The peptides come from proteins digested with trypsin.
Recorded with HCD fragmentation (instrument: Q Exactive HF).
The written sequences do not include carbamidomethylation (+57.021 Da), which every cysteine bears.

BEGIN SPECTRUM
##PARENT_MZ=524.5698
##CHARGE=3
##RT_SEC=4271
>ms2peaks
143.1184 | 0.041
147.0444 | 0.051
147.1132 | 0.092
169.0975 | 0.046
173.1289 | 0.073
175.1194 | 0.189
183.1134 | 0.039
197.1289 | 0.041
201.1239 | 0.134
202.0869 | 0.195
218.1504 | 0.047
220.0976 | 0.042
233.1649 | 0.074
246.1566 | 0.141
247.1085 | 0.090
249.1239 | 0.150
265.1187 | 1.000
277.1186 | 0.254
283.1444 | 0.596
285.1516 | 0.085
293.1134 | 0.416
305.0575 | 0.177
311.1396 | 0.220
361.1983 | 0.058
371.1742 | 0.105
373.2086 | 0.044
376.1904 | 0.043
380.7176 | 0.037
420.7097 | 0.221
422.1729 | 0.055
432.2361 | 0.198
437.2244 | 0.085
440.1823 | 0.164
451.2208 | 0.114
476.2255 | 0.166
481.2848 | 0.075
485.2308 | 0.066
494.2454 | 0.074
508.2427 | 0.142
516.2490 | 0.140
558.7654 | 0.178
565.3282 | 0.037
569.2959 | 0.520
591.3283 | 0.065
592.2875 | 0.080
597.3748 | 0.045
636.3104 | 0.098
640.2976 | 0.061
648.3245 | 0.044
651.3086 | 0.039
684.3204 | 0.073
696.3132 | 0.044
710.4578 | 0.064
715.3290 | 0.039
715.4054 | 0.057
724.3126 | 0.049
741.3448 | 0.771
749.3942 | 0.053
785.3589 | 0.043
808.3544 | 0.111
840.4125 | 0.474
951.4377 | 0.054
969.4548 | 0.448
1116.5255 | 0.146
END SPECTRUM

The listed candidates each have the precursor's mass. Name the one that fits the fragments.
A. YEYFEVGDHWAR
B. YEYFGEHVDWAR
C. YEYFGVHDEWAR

Answer A: YEYFEVGDHWAR.

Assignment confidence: 0.99
Peak labels: a2 at 265.1187, y6 at 741.3448, int(YF-CO) at 283.1444, y4 at 569.2959, y7 at 840.4125, y8 at 969.4548, b2 at 293.1134, int(FE) at 277.1186, y7 2+ at 420.7097, int(YF) at 311.1396, y3 at 432.2361, y1 at 175.1194, y9 2+ at 558.7654, y8-H2O 2+ at 476.2255, int(EYF) at 440.1823, int(FE-CO) at 249.1239, y9 at 1116.5255, y2 at 246.1566, y6 2+ at 371.1742, y4 2+ at 285.1516, y5 at 684.3204, y8 2+ at 485.2308, y10 2+ at 640.2976, int(EYF-H2O) at 422.1729, y8-H2O at 951.4377, y6-NH3 at 724.3126, int(FEV) at 376.1904